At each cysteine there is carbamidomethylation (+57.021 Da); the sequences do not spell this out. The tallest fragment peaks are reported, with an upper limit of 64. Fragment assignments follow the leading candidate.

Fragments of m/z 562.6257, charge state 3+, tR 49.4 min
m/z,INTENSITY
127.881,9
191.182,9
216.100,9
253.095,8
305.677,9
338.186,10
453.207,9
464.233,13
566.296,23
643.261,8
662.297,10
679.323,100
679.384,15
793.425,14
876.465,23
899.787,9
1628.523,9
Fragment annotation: 216.100 [NT internal]; 253.095 [HD internal]; 338.186 [b3]; 453.207 [b4]; 464.233 [y4]; 566.296 [b5]; 662.297 [y6-NH3]; 679.323 [y6]; 679.384 [b6]; 793.425 [b7]; 876.465 [b8-H2O]
Sequence: TVHDLLNTINTMSAR
Estimated probability: 99%
PTMs: none
Elemental formula: C70H120N22O24S
Calculated mass: 1684.8567 Da
Precursor mass error: -0.8 ppm
Matched intensity: 82%
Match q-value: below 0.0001

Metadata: Digestion protease: trypsin. Instrument used: Orbitrap Exploris 480. Fragmentation used: HCD.